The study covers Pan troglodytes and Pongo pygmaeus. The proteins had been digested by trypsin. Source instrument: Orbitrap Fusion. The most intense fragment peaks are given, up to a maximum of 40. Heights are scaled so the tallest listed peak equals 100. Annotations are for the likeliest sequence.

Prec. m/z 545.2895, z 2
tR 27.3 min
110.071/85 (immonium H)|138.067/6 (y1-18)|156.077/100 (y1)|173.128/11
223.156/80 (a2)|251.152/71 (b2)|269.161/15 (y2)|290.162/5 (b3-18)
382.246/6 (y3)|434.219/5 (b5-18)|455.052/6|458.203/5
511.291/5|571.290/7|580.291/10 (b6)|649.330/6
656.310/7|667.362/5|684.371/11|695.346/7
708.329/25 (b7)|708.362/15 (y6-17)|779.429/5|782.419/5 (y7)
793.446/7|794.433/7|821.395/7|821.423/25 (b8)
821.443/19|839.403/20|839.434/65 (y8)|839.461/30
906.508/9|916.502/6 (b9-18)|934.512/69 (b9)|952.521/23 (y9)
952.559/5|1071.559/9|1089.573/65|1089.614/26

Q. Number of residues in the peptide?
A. The peptide has 10 residues.

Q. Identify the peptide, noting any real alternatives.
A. HLGGSQQLLH, probability 99%

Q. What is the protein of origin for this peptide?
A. Semenogelin I isoform a preproprotein (SEMG1, A4K2P2, Pan troglodytes), residues 99 to 108 (not unique: other genes encoding it, 1).

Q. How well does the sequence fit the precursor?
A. Computed m/z 545.2936, giving -7.6 ppm error.

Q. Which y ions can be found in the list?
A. y1, y2, y3, y7, y8 and y9.

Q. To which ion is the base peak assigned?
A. The peak at m/z 156.077 is the ion y1, which here means the last residue (H), charge 1+.